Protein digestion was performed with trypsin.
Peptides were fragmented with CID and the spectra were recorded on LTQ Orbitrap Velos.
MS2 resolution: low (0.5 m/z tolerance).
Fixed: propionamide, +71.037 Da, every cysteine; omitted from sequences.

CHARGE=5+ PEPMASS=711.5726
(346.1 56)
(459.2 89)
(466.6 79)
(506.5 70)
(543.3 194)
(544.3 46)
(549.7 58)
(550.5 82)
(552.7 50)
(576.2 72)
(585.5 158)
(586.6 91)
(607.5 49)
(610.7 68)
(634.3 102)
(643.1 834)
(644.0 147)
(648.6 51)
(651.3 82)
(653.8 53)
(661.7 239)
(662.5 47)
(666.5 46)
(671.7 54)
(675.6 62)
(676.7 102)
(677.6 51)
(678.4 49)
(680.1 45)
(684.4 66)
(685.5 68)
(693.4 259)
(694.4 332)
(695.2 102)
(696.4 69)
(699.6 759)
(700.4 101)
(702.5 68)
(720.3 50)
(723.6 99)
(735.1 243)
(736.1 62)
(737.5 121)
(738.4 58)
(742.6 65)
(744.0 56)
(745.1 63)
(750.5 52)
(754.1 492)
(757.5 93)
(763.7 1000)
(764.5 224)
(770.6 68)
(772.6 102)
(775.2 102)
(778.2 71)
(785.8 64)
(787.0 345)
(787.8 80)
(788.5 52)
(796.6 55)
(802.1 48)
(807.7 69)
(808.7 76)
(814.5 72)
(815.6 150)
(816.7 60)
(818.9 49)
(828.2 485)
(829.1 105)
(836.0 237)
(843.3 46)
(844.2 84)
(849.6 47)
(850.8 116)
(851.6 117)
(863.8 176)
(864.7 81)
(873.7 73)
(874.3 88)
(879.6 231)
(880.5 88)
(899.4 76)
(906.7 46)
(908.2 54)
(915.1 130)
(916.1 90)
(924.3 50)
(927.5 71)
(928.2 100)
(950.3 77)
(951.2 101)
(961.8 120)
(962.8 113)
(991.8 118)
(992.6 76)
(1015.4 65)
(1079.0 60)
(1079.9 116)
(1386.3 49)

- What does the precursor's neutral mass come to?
  Mass (neutral) 3552.827 Da, computed as (m/z − 1.00728) × 5.

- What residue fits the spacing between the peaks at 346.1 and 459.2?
  A gap of 113.1 fits leucine or isoleucine (L/I), residue mass 113.1.

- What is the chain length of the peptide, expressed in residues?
  34 residues in total.

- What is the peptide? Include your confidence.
  DVMIFIDELHM[+15.9949]LVGAGAAEGAIDASNILKPALSR
Match confidence: probable

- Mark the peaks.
  543.3 y5
585.5 y11++
643.1 y12++
699.6 y13++
735.1 y14++
763.7 y15++
828.2 y16++
863.8 y17++
927.5 y19++
991.8 y21++
661.7 y21+++
694.4 y22+++
346.1 b3
459.2 b4
737.5 b12++
787.0 b13++
815.6 b14++
850.8 b15++
915.1 b17++
1079.0 b21++
879.6 b16++ or y8-H2O
544.3 y5 iso1

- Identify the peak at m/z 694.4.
  The peak at m/z 694.4 comes from y22+++, that is, the last 22 residues (VGAGAAEGAIDASNILKPALSR), charge 3+.

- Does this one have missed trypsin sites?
  Zero.

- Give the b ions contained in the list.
  b3, b4, b12, b13, b14, b15, b17 and b21.